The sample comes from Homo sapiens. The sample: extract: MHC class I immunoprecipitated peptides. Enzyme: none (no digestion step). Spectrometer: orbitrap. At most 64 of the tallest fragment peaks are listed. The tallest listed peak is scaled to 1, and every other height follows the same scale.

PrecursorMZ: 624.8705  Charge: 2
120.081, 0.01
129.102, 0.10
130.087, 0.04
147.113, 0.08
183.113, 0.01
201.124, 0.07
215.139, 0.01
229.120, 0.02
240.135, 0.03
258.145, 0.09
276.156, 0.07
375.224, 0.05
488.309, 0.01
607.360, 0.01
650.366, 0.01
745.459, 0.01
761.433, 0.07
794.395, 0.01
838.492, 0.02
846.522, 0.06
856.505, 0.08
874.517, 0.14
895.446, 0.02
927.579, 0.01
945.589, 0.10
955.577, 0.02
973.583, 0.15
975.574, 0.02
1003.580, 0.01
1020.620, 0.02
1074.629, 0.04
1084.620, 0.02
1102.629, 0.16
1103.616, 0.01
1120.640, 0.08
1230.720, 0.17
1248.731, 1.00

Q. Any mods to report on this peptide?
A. No.

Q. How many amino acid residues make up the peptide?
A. Its length is 10 residues.

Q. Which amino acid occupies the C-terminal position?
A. Residue: lysine (K).

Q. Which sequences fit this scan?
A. EVFRTKIVEK
Chance of being right: 99%

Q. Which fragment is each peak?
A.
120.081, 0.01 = imm F
129.102, 0.10 = y1-H2O
130.087, 0.04 = y1-NH3
147.113, 0.08 = y1
183.113, 0.01 = ?
201.124, 0.07 = a2
215.139, 0.01 = ?
229.120, 0.02 = b2
240.135, 0.03 = ?
258.145, 0.09 = y2-H2O
276.156, 0.07 = y2
375.224, 0.05 = y3
488.309, 0.01 = y4
607.360, 0.01 = ?
650.366, 0.01 = ?
745.459, 0.01 = ?
761.433, 0.07 = b6
794.395, 0.01 = ?
838.492, 0.02 = ?
846.522, 0.06 = a7
856.505, 0.08 = b7-H2O
874.517, 0.14 = b7
895.446, 0.02 = ?
927.579, 0.01 = ?
945.589, 0.10 = a8
955.577, 0.02 = b8-H2O
973.583, 0.15 = b8
975.574, 0.02 = ?
1003.580, 0.01 = ?
1020.620, 0.02 = y8
1074.629, 0.04 = a9
1084.620, 0.02 = b9-H2O
1102.629, 0.16 = b9
1103.616, 0.01 = ?
1120.640, 0.08 = ?
1230.720, 0.17 = ?
1248.731, 1.00 = prec

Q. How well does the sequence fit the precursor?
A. That is an error of +2.1 ppm, since the calculated m/z is 624.8692.

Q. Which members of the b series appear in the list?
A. b2, b6, b7, b8 and b9.

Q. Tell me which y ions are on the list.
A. y1, y2, y3, y4 and y8.